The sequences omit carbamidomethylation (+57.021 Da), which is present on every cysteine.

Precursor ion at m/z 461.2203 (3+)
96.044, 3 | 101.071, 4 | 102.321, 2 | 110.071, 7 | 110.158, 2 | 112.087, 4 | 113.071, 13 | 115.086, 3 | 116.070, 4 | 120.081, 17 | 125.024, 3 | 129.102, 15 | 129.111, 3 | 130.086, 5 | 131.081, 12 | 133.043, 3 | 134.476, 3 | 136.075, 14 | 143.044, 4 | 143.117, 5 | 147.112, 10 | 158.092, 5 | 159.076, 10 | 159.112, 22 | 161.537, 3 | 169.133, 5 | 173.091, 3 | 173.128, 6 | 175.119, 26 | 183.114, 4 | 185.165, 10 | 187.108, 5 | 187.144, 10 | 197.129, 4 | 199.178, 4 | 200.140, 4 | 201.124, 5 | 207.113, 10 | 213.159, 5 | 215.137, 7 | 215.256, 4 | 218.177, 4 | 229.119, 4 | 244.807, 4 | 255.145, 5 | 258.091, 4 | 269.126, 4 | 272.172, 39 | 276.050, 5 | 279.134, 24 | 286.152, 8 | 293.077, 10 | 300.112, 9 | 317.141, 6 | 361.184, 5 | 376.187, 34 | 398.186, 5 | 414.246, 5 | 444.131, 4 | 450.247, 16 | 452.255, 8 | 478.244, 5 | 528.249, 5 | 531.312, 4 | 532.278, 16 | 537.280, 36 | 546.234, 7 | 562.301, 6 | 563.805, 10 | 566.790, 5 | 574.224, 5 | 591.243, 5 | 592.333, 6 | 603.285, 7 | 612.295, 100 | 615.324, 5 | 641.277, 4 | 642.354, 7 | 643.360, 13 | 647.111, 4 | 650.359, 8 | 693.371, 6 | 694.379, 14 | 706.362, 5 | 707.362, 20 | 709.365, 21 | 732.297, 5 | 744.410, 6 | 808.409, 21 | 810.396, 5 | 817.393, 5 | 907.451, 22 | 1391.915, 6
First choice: GTCRPCISFQR
Confidence: 99%
Not ruled out: none close
Elemental formula: C56H92N20O17S2; Precursor mass error: -0.0 ppm; Share of listed intensity explained: 35%; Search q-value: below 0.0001; Taxon: Toxoplasma gondii; Neutral mass: 1380.639 Da
Fragment assignments: y9++ 612.30, y4 537.28, y1 175.12, y7 907.45, immonium F 120.08, y3 450.25, y8++ 532.28, a2 131.08, b2 159.08, y5 650.36, y2-NH3 286.15, y9-H2O++ 603.29, y6 810.40, b6 732.30, int(CRPC) 574.22, y1-NH3 158.09, immonium R-NH3 112.09, immonium Q 101.07, immonium C(cam) 133.04

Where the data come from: Sampled organism(s): Toxoplasma gondii ME49. Experimental condition: strain: ME49; extract: in-gel tryptic digest. The protein sample was treated with trypsin for digestion. The instrument used was Orbitrap Eclipse.